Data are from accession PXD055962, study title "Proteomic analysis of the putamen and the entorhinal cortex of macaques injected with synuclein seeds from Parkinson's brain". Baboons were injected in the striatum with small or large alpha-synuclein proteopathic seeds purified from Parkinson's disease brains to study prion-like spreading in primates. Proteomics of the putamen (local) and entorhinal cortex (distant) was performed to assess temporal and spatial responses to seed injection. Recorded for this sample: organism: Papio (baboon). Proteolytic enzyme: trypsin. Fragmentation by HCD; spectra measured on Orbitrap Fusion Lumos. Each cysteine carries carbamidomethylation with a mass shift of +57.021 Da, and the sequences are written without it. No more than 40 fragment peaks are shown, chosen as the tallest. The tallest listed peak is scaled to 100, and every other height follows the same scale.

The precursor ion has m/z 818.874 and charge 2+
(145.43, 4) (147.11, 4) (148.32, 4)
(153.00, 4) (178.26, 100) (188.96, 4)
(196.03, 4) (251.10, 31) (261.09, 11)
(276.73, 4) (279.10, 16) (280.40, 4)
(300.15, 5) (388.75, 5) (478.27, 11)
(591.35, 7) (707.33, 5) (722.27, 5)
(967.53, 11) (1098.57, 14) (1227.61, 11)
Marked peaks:
y1	147.11
a2	251.10
b2-H2O	261.09
b2	279.10
y4	478.27
y5	591.35
y8	967.53
y9	1098.57
y10	1227.61
Match: DYMEMYNVIMTVK, 99%
Modified residues: none; Molecular formula: C72H113N15O22S3; Intensity explained: 44%; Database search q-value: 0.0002; Measured neutral mass: 1635.733 Da